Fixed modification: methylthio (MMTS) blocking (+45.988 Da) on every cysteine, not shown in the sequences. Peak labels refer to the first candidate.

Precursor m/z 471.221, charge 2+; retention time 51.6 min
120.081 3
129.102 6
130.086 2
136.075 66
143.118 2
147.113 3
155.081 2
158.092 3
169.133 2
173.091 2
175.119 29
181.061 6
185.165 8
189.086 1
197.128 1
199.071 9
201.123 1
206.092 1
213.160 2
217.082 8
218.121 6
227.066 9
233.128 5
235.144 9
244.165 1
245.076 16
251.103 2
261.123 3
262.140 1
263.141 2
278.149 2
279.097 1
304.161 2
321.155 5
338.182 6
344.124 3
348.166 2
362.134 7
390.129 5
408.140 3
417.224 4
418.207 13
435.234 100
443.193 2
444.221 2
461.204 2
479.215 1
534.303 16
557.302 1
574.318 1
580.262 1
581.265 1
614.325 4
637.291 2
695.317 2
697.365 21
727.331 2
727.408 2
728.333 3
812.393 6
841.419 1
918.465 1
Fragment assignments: 175.119 is y1, 338.182 is y2, 435.234 is y3, 534.303 is y4, 697.365 is y5, 812.393 is y6, 245.076 is b2, 408.140 is b3, 158.092 is y1-NH3, 321.155 is y2-NH3, 417.224 is y3-H2O, 418.207 is y3-NH3, 227.066 is b2-H2O, 390.129 is b3-H2O, 217.082 is a2, 169.133 is int(VP-CO), 197.128 is int(VP), 233.128 is int(PY-CO), 251.103 is int(DY-CO), 261.123 is int(PY), 279.097 is int(DY), 136.075 is immonium Y
Rank 1: EDYVPYR, 0.99
Modified residues: none
Formula: C43H60N10O14
Theoretical neutral mass: 940.4290 Da
Share of listed intensity explained: 74%
Bonds covered: 6 of 6
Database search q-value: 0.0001
Observed mass: 940.427 Da
Residues the ladder does not order: none

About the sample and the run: Source organism: Marchantia polymorpha. The proteins had been digested by trypsin. Which instrument and fragmentation? Orbitrap Exploris 480 and HCD.